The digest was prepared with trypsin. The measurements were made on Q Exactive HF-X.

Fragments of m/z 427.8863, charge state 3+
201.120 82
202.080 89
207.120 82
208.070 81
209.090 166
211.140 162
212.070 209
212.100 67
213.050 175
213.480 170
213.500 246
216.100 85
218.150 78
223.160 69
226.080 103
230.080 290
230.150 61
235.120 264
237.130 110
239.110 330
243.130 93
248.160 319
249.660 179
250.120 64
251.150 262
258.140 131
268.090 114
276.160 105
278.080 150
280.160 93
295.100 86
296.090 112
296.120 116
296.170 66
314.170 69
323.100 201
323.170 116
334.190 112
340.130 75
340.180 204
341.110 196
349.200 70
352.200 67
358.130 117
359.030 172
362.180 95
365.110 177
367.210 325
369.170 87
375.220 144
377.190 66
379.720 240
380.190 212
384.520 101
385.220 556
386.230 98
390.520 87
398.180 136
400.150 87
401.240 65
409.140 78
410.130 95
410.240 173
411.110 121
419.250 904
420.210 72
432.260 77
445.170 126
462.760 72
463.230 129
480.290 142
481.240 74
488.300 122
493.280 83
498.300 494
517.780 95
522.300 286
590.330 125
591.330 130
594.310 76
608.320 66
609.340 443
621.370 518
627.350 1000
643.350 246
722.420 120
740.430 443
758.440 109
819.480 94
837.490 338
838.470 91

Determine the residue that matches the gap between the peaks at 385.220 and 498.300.
Spacing 113.080 -> leucine or isoleucine (L/I), residue mass 113.084.

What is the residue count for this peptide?
Length: 11 residues.

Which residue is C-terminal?
Residue: lysine (K).

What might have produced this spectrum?
1. DNQSPIELHTK (confidence 99%)

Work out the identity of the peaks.
248.160	y(2)+
385.220	y(3)+
498.300	y(4)+
249.660	y(4)++
627.350	y(5)+
740.430	y(6)+
837.490	y(7)+
419.250	y(7)++
462.760	y(8)++
230.080	b(2)+
358.130	b(3)+
445.170	b(4)+
230.150	y(2)-H2O+
367.210	y(3)-H2O+
480.290	y(4)-H2O+
609.340	y(5)-H2O+
722.420	y(6)-H2O+
819.480	y(7)-H2O+
410.240	y(7)-H2O++
517.780	y(9)-H2O++
212.070	b(2)-H2O+
213.050	b(2)-NH3+
340.130	b(3)-H2O+
341.110	b(3)-NH3+
202.080	a(2)+
216.100	int(QS)
251.150	int(LH)
334.190	int(LHT-H2O)
352.200	int(LHT)
481.240	int(ELHT)
493.280	int(IELH)
590.330	int(PIELH)

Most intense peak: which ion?
Identity of m/z 627.350: y(5)+ - the last 5 residues (ELHTK), charge 1+.

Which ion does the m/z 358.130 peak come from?
The ion at m/z 358.130 is b(3)+, corresponding to the first 3 residues (DNQ), charge 1+.